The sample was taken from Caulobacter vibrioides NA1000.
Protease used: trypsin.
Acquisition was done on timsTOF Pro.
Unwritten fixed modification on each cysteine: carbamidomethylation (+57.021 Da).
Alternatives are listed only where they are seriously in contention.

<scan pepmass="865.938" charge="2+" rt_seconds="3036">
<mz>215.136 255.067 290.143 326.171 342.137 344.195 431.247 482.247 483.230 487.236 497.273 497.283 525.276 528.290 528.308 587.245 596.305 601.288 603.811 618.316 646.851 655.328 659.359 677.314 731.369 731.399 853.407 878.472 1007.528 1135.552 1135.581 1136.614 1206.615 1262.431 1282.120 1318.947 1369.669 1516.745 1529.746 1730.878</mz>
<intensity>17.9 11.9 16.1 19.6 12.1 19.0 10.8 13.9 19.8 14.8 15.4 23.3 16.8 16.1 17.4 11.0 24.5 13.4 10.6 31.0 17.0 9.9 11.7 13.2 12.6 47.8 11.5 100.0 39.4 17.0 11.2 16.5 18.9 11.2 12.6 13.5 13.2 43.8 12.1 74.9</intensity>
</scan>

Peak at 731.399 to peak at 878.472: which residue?
Between the peaks lies a gap of 147.073, matching phenylalanine (F), for which the residue mass is 147.068.

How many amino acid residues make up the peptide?
It contains 14 residues.

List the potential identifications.
  ITFYAQEFLTQVDR | 99%

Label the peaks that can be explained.
m/z 290.14: y(2)
m/z 618.32: y(5)
m/z 731.40: y(6)
m/z 878.47: y(7)
m/z 1007.53: y(8)
m/z 1135.58: y(9)
m/z 1206.62: y(10)
m/z 603.81: y(10)²⁺
m/z 1369.67: y(11)
m/z 1516.75: y(12)
m/z 215.14: b(2)
m/z 525.28: b(4)
m/z 596.31: b(5)
m/z 853.41: b(7)
m/z 601.29: y(5)-NH3
m/z 344.20: b(3)-H2O
m/z 497.27: a(4)
m/z 1730.88: precursor

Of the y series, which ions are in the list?
y2, y5, y6, y7, y8, y9, y10, y11 and y12.

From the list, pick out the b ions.
b2, b4, b5 and b7.

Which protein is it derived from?
GT1-family glycosyltransferase (CCNA_00469, A0A0H3C3T2), residues 80 to 93.

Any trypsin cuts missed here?
The peptide contains none.